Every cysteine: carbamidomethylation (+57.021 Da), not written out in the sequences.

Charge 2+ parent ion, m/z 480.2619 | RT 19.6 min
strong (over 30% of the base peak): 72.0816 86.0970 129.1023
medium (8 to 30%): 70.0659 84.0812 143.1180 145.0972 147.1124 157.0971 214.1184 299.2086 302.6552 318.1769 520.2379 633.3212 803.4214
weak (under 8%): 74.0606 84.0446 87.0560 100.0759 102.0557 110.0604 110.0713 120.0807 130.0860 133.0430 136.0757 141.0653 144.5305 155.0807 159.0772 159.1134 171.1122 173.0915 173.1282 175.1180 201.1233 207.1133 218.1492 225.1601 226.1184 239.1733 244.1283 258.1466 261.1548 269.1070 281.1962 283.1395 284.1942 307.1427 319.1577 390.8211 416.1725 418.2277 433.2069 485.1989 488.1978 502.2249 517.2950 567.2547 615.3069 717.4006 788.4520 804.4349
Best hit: GVGIISDGNK
Estimated confidence: 99%
Modifications: none
Chemical formula: C40H70N12O15
Monoisotopic mass: 958.5084 Da
Explained intensity: 69%
Bonds covered: 8 of 9
Protein: Sodium/potassium-transporting ATPase subunit alpha (EmuJ_000342600, A0A068Y2K7)
Precursor neutral mass: 958.509 Da
Ion assignments:
immonium V 72.08
immonium K-NH3 84.08
immonium L/I 86.10
immonium N 87.06
a2 129.10
y1-NH3 130.09
GI-CO internal 143.12
y1 147.11
b2 157.10
GI internal 171.11
IS-CO internal 173.13
IS internal 201.12
b3 214.12
y2-NH3 244.13
y2 261.15
GII internal 284.19
y3 318.18
y4-NH3 416.17
y4 433.21
y5-H2O 502.22
y5 520.24
y6-H2O 615.31
y6 633.32
y8 803.42

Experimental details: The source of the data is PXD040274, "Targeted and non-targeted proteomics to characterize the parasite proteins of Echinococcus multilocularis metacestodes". Sample from Echinococcus multilocularis. Peptides were produced with trypsin as the protease. Fragmentation technique: HCD.